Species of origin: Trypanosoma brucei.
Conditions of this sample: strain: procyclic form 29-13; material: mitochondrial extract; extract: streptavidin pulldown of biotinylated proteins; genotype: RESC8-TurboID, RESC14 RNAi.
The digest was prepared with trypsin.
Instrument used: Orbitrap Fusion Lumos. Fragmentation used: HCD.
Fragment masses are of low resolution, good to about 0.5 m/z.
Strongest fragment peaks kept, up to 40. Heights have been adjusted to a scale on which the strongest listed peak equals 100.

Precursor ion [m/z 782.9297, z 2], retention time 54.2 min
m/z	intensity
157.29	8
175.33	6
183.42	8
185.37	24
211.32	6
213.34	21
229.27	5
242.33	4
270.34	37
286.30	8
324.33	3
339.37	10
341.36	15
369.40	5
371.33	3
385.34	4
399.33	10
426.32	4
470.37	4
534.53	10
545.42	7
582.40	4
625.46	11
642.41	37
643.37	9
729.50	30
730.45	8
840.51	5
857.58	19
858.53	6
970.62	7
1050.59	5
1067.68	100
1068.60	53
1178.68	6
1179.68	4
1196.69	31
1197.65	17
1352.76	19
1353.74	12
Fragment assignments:
mz,ion
175.33,y1 +R
545.42,y4 +PSW
642.41,y5 +P
729.50,y6 +S
857.58,y7 +Q
970.62,y8 +L
1067.68,y9 +P
534.53,y9++
1196.69,y10 +E
1352.76,y12 +GV
213.34,b2 +VL
270.34,b3 +G
369.40,b4 +V
157.29,y1-H2O
625.46,y5-NH3
840.51,y7-NH3
1050.59,y9-NH3
1178.68,y10-H2O
185.37,a2
242.33,a3
341.36,a4
470.37,a5
643.37,y5 13C
730.45,y6 13C
858.53,y7 13C
1068.60,y9 13C
1197.65,y10 13C
1353.74,y12 13C
Suggested sequence: VLGVEPLQSPPSWR
Assignment confidence: 99%
Mods: none; Explained intensity: 88%; Bond coverage: 10 of 13; Measured neutral mass: 1563.845 Da; Residues whose order the peaks leave open: V1-L2, P11-W13